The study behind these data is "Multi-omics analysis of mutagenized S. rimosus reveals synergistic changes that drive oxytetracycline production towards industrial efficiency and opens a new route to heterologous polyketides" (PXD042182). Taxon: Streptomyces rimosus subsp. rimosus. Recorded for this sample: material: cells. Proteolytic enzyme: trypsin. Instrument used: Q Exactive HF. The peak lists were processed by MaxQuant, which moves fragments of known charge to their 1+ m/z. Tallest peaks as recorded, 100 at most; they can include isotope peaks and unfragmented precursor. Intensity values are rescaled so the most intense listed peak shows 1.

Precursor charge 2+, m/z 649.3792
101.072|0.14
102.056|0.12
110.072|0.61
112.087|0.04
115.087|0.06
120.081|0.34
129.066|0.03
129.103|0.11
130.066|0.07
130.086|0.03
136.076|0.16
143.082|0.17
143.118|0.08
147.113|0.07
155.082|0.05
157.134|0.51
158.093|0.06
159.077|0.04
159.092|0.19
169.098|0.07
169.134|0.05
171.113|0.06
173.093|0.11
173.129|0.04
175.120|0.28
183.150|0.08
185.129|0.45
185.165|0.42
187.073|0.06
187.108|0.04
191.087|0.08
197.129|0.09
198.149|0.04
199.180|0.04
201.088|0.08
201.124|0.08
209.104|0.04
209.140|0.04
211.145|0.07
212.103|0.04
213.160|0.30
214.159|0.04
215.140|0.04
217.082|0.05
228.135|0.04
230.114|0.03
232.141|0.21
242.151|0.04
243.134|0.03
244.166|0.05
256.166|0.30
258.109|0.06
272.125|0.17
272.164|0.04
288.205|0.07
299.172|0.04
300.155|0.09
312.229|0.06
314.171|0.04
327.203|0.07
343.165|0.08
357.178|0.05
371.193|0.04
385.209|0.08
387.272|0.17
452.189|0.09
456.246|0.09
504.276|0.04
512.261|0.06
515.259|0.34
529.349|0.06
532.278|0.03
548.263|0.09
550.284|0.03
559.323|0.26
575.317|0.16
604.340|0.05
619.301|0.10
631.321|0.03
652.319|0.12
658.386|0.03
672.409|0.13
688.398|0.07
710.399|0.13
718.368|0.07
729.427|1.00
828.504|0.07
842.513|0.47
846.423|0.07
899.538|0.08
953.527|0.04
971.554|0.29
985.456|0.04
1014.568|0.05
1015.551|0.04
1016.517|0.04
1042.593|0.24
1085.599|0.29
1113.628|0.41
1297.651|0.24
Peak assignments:
y1 175.120
y2 288.205
y3 387.272
y5 559.323
y6 672.409
y7 729.427
y8 842.513
y9 971.554
y10 1042.593
y11 1113.628
b2 185.129
b3 256.166
b4 327.203
b5 456.246
y1-NH3 158.093
a2 157.134
GLG internal 228.135
AAE internal 272.125
ELG internal 300.155
AEL internal 314.171
AELG internal 371.193
IAAE internal 385.209
immonium E 102.056
immonium R-NH3 112.087
Rank 1: AIAAELGLGDVLR
Match probability: 99%
Theoretical neutral mass: 1296.7402 Da
Matched intensity: 43%
Bond coverage: 10 of 12
Source protein: ATPase family associated with various cellular activities (AAA) (SRIMR7_11830, A0ABY3YYG4)
Protein positions: 87-99
Taxon: Streptomyces rimosus
Order not fixed by the main ion series: A1-I2, G9-D10